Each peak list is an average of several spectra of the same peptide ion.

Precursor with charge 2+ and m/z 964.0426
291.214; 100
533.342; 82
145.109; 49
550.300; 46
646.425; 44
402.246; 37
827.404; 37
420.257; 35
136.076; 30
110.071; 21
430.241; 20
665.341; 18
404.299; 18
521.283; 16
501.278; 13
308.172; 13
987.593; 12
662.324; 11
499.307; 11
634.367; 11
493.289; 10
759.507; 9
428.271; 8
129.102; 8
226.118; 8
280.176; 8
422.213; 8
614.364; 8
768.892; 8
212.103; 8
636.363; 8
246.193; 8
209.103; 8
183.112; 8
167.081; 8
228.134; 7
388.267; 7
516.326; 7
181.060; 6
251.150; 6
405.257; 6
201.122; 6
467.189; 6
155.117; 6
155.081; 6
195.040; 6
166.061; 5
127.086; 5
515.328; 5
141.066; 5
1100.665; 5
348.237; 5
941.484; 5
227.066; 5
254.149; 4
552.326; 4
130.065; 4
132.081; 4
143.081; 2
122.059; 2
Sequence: (itraq4)-YLENYINNLILEK(itraq4) (confidence 99%)
Elemental formula: C84[13C]6H143N19[15N]2O25
Calculated monoisotopic mass: 1926.0706 Da
Explained intensity: 60%
Cleavages seen: 9 of 12
Peak annotations:
291.214,y1
420.257,y2
533.342,y3
646.425,y4
759.507,y5
987.593,y7
308.172,b1
550.300,b3
827.404,b5
402.246,y2-H2O
515.328,y3-H2O
428.271,y6-H2O 2+
280.176,a1
228.134,int IN
136.076,immonium Y
145.109,tag ion

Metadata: Species sampled: Plasmodium falciparum. Tandem mass spectra were obtained by HCD.